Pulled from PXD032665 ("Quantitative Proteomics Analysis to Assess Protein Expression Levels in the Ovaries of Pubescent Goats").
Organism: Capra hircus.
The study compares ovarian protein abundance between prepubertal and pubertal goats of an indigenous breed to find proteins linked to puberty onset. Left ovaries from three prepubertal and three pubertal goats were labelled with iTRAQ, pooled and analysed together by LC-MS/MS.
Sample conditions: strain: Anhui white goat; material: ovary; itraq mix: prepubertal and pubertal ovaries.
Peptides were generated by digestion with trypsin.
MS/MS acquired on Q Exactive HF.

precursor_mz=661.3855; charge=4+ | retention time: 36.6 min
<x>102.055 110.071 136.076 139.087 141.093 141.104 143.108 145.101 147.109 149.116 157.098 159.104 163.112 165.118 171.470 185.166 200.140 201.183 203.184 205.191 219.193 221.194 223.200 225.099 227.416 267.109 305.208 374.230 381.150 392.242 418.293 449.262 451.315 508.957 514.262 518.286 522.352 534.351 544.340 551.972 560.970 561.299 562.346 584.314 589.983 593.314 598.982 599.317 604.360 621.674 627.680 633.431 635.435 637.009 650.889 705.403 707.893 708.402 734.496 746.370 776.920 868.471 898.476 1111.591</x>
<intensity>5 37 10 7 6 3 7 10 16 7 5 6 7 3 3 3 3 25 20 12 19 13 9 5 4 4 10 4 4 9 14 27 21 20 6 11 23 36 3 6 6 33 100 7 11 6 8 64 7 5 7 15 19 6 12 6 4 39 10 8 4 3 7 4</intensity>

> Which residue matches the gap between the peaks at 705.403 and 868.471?
The two peaks differ by 163.068; this matches tyrosine (Y), residue mass 163.063.

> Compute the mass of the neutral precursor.
Mass (neutral) 2641.513 Da, computed as (m/z − 1.00728) × 4.

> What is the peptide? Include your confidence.
[+304.2054]-LGETYK[+304.2054]DHENIVIAK[+304.2054]
Probability correct: 99%

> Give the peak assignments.
599.317 (b10+++), 708.402 (b7++), 110.071 (Imm-H), 561.299 (b9+++), 522.352 (y2), 451.315 (y1), 635.435 (y3), 418.293 (b1), 650.889 (b6++), 518.286 (b8+++), 305.208 (intact tag), 136.076 (Imm-Y), 734.496 (y4), 604.360 (b3), 898.476 (b10++), 637.009 (b11+++), 705.403 (b4), 102.055 (Imm-E), 776.920 (b8++), 381.150 (int HEN), 868.471 (b5)

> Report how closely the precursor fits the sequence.
m/z calculated: 661.3875. Resulting error: -3.0 ppm.

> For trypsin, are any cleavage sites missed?
The enzyme failed to cut after K6, giving a count of 1.

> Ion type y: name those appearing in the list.
y1, y2, y3 and y4.

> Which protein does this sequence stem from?
Protein disulfide-isomerase (A0A8C2S2P6), residues 412 to 426; the same sequence is also encoded elsewhere (other genes: 3).